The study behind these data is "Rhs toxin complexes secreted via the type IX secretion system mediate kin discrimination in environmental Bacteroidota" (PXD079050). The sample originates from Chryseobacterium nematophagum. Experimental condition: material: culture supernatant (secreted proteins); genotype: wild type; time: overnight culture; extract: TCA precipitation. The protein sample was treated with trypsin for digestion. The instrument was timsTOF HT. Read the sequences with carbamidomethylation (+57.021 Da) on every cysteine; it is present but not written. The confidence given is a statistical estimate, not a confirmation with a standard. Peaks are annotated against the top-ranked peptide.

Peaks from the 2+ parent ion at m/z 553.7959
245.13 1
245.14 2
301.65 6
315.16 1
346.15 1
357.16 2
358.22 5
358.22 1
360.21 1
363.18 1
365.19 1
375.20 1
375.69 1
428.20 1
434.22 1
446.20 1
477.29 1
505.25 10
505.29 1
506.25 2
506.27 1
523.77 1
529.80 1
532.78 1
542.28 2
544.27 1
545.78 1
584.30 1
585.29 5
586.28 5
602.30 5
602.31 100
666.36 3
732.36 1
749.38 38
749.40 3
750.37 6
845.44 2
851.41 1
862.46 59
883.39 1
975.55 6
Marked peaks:
363.18 → y3 +GMR
434.22 → y4 +A
505.25 → y5 +A
602.31 → y6 +P
301.65 → y6 2+
749.38 → y7 +F
375.20 → y7 2+
862.46 → y8 +I
975.55 → y9 +I
245.13 → b2 +MI
358.22 → b3 +I
505.29 → b4 +F
346.15 → y3-NH3
585.29 → y6-NH3
732.36 → y7-NH3
845.44 → y8-NH3
477.29 → a4
Proposed sequence: MIIFPAAGMR
Assignment confidence: 0.99
PTMs: none
Elemental formula: C50H83N13O11S2
Calculated mass: 1105.5776 Da
Explained intensity: 84%
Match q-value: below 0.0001
Observed mass: 1105.577 Da
Order taken from the database: G8-R10